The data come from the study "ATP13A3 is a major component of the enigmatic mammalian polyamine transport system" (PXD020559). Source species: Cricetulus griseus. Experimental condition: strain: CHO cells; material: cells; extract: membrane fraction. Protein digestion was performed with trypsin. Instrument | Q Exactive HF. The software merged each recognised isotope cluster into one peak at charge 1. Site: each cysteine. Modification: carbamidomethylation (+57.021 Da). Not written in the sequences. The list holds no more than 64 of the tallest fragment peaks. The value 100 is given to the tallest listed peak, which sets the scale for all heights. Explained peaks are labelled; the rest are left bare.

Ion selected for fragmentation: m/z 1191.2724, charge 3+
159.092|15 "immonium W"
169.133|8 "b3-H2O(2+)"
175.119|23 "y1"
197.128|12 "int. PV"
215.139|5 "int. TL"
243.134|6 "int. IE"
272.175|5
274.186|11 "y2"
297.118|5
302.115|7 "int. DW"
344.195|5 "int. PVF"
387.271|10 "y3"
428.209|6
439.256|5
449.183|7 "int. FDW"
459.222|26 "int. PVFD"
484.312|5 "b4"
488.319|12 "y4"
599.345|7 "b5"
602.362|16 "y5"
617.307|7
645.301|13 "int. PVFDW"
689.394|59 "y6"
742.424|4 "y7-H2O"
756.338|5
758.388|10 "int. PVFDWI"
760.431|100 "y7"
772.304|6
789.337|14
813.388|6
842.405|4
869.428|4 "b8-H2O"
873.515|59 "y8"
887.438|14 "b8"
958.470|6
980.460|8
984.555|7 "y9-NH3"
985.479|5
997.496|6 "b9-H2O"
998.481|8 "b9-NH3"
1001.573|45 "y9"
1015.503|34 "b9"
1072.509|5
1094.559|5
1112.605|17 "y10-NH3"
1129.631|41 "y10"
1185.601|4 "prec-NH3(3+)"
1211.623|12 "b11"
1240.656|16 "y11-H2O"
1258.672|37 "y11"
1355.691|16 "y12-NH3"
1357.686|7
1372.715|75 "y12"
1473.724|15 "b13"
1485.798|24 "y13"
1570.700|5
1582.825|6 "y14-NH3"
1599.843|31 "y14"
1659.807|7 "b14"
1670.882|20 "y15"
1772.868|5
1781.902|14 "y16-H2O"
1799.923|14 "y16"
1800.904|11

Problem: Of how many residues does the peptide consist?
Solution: 31 residues in total.

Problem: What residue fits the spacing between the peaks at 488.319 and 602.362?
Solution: Here the gap is 114.043, a match for asparagine (N) with its residue mass of 114.043.

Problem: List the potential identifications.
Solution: LLKEDSSNQPVFDWIEANLNEQQIASNTLVR (almost certain)

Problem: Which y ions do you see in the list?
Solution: y1, y2, y3, y4, y5, y6, y7, y8, y9, y10, y11, y12, y13, y14, y15 and y16.

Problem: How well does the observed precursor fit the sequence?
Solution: Taking 1191.2724 as the calculated m/z, the error equals 0.0 ppm.

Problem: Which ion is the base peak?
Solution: That's y7 at m/z 760.431, in other words the last 7 residues (ASNTLVR), charge 1+.